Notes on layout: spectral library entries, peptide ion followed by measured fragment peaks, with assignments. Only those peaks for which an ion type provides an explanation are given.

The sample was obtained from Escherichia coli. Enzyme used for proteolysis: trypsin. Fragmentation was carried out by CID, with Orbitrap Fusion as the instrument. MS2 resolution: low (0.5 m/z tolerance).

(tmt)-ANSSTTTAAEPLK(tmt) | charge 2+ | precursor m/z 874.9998
376.27=17 y1
586.55=79 y3
589.30=7 b4
672.30=3 b5-18
690.40=9 b5
715.46=14 y4
716.29=2 y4 iso1
763.36=3 a6
773.33=5 b6-18
786.53=20 y5
787.63=2 y5 iso1
791.26=7 b6
857.34=25 y6
866.16=43 precursor-18(2+)
892.50=6 b7
945.45=12 b8-18
958.56=14 y7
963.44=19 b8
1034.47=27 b9
1035.46=6 b9 iso1
1059.61=13 y8
1135.55=6 a10
1160.57=7 y9
1161.71=3 y9 iso1
1163.70=100 b10
1247.67=6 y10
1334.74=6 y11
1373.65=12 b12
1448.75=9 y12
1449.64=3 y12 iso1
ID confidence: 0.99

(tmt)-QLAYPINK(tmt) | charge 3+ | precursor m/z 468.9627
136.00=2 immonium Y
245.70=3 y2(2+)
342.43=11 y4-17(2+)
350.90=100 y4(2+)
353.42=9 b4(2+)
376.27=8 y1
402.02=48 b5(2+)
432.40=7 y5(2+)
458.57=49 b6(2+)
490.31=51 y2
491.40=12 y2 iso1
542.34=10 b3
543.35=4 b3 iso1
603.38=5 y3
604.42=2 y3 iso1
700.43=7 y4
701.39=3 y4 iso1
705.40=44 b4
915.58=2 b6
ID confidence: 0.98

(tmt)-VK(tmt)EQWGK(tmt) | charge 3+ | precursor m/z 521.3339
329.40=24 b1
376.26=11 y1
408.41=100 b3(2+)
433.38=59 y2
472.41=93 b4(2+)
515.67=69 precursor-18(3+)
565.53=39 b5(2+)
617.46=78 y6(2+)
619.29=53 y3
620.42=15 y3 iso1
747.41=35 y4
ID confidence: 0.99

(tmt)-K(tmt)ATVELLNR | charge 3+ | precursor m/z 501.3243
175.09=9 y1
294.20=9 b1(2+)
329.79=9 b2(2+)
380.37=23 b3(2+)
429.74=17 b4(2+)
494.36=56 b5(2+)
495.58=100 precursor-18(3+)
515.28=16 y4
516.36=4 y4 iso1
550.99=78 b6(2+)
607.50=49 b7(2+)
644.36=11 y5
645.43=3 y5 iso1
664.21=62 b8(2+)
743.42=9 y6
744.34=3 y6 iso1
844.49=7 y7
845.53=2 y7 iso1
915.48=10 y8
916.49=3 y8 iso1
ID confidence: 0.99

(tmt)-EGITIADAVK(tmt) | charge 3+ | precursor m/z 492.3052
363.36=11 b5-18(2+)
372.29=14 b5(2+)
376.24=67 y1
377.22=11 y1 iso1
407.80=19 b6(2+)
465.11=12 b7(2+) or y7-18(2+)
475.29=41 y2
500.86=37 b8(2+)
541.36=10 b9-18(2+)
550.35=100 b9(2+)
612.33=3 b4-18
630.20=20 b4
661.39=6 y4
743.35=8 b5
744.29=2 b5 iso1
814.43=3 b6
929.48=4 b7
930.50=2 b7 iso1
1000.49=6 b8
1001.42=2 b8 iso1
ID confidence: 0.99

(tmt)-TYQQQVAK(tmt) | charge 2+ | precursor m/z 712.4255
331.07=18 b1
376.14=47 y1
447.23=100 y2
546.46=17 y3
622.29=20 b3
657.39=18 y4-17
674.27=22 y4
703.45=98 precursor-18(2+)
878.39=45 b5
930.55=50 y6
977.45=70 b6
1048.60=34 b7
1093.50=14 y7
ID confidence: 0.99